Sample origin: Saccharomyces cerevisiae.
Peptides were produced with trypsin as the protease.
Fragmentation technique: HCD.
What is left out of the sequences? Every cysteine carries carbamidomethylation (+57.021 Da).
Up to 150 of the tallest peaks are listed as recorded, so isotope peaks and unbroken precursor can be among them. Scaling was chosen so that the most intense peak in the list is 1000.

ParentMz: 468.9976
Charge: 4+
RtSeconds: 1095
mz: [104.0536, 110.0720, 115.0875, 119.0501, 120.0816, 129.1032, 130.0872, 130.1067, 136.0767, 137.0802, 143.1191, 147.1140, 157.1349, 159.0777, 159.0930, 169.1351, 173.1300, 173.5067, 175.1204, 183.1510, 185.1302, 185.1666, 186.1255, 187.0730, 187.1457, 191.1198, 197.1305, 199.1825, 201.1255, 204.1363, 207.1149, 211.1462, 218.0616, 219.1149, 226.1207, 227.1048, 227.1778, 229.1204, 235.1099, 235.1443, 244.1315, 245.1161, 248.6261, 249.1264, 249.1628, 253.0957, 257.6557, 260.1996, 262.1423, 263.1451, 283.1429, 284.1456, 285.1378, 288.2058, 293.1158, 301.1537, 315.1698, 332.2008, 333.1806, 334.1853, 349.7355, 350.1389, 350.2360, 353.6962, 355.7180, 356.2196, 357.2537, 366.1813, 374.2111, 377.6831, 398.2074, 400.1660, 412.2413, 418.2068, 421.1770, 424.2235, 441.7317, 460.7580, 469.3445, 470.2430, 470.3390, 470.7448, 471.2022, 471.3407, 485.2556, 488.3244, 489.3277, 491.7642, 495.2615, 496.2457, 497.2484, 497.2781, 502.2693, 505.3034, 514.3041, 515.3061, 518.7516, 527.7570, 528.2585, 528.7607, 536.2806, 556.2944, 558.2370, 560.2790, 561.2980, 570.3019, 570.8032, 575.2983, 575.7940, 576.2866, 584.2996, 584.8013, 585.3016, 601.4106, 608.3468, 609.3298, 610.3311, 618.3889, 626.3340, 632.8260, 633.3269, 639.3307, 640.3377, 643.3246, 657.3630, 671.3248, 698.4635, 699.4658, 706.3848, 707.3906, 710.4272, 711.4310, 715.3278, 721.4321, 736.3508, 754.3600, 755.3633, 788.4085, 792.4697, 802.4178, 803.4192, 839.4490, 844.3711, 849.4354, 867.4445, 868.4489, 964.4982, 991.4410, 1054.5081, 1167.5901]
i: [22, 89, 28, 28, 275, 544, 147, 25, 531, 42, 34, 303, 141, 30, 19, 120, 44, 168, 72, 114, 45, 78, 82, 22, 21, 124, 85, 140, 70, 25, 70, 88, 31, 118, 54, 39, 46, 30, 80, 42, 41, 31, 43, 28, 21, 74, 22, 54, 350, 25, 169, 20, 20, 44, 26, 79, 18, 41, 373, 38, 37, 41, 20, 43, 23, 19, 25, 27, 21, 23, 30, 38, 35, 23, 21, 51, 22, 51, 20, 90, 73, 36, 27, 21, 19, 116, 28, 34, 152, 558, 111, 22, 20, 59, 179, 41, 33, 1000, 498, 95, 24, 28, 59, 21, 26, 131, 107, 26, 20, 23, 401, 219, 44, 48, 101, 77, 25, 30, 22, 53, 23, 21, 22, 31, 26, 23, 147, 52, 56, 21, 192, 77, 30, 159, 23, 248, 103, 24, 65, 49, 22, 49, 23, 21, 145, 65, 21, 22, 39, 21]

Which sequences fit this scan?
DGKPVSAFHDIPLYADK (0.98)

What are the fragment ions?
| m/z | ion |
|---|---|
| 110.0720 | imm(H) |
| 120.0816 | imm(F) |
| 129.1032 | y1-H2O |
| 130.0872 | y1-NH3 |
| 130.1067 | y1-H2O 13C |
| 136.0767 | imm(Y) |
| 137.0802 | imm(Y) 13C |
| 147.1140 | y1 |
| 159.0777 | internal-SA |
| 169.1351 | internal-PV-CO |
| 183.1510 | internal-IP-CO |
| 186.1255 | internal-GK |
| 187.0730 | internal-AD |
| 191.1198 | internal-AF-CO |
| 197.1305 | internal-PV |
| 201.1255 | internal-DI-CO |
| 207.1149 | internal-YA-CO |
| 211.1462 | internal-IP |
| 219.1149 | internal-AF |
| 229.1204 | internal-DI |
| 235.1099 | internal-YA |
| 244.1315 | y2-H2O |
| 245.1161 | y2-NH3 |
| 248.6261 | y4^2 |
| 249.1264 | y4^2 13C |
| 253.0957 | internal-HD |
| 262.1423 | y2 |
| 263.1451 | y2 13C |
| 283.1429 | b3-H2O |
| 284.1456 | b3-H2O 13C |
| 285.1378 | internal-FH |
| 301.1537 | b3 |
| 315.1698 | y3-H2O |
| 333.1806 | y3 |
| 334.1853 | y3 13C |
| 350.1389 | internal-YAD |
| 353.6962 | y6^2 |
| 366.1813 | internal-HDI |
| 374.2111 | internal-PLY |
| 398.2074 | b4 |
| 400.1660 | internal-FHD |
| 471.2022 | internal-AFHD |
| 496.2457 | y4 |
| 497.2484 | y4 13C |
| 497.2781 | b5 |
| 502.2693 | internal-PVSAF |
| 518.7516 | b10-H2O^2 |
| 527.7570 | b10^2 |
| 528.2585 | b10^2 13C |
| 528.7607 | b10^2 13C2 |
| 536.2806 | y9^2 |
| 560.2790 | internal-PLYAD |
| 575.2983 | b11-H2O^2 |
| 576.2866 | b16^3 |
| 609.3298 | y5 |
| 610.3311 | y5 13C |
| 632.8260 | b12^2 |
| 633.3269 | b12^2 13C |
| 639.3307 | internal-PVSAFH |
| 706.3848 | y6 |
| 707.3906 | y6 13C |
| 802.4178 | b8 |
| 803.4192 | b8 13C |
| 1054.5081 | b10 |
| 1167.5901 | b11 |